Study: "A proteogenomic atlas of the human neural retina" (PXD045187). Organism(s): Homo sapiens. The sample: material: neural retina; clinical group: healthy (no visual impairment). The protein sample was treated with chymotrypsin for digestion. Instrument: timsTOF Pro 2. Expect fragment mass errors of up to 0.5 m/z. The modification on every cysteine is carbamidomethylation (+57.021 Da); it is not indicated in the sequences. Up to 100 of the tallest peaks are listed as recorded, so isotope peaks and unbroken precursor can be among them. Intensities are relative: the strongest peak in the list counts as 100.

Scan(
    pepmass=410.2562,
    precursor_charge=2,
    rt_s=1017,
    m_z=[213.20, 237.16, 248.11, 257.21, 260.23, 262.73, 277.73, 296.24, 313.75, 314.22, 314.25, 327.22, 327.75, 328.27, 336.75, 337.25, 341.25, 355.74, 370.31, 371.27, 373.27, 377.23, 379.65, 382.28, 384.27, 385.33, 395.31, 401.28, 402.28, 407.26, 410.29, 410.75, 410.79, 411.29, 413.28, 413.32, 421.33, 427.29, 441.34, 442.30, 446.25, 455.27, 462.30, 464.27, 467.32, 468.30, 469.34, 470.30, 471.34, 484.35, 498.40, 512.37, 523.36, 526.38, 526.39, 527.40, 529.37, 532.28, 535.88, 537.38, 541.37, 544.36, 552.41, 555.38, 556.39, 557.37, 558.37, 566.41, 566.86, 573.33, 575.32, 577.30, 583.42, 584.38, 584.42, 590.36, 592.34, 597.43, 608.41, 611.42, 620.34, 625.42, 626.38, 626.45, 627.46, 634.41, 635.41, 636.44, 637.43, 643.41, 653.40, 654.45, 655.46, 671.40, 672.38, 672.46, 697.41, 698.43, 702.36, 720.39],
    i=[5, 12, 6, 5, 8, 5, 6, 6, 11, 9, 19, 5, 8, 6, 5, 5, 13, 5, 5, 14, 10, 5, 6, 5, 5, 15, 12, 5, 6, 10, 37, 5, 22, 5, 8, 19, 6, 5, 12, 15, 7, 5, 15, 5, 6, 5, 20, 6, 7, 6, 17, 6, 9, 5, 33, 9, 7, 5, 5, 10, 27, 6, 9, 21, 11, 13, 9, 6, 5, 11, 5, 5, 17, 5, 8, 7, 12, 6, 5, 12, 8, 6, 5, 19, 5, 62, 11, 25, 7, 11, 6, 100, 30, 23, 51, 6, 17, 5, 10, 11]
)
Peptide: GKKVLGAF, 0.98
Formula: C39H66N10O9 | Calculated mass: 818.5014 Da | Precursor mass error: -4.4 ppm | Share of listed intensity explained: 32% | Cleavages seen: 6 of 7 | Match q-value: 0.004 | Observed mass: 818.498 Da
Peak labels: 237.16 (y2), 296.24 (b3-H2O), 314.25 (b3), 395.31 (b4-H2O), 407.26 (y4), 413.32 (b4), 526.39 (b5), 527.40 (b5 13C), 566.41 (b6-NH3), 583.42 (b6), 584.38 (b6 13C), 634.41 (y6), 635.41 (y6 13C), 636.44 (b7-H2O), 654.45 (b7), 655.46 (b7 13C)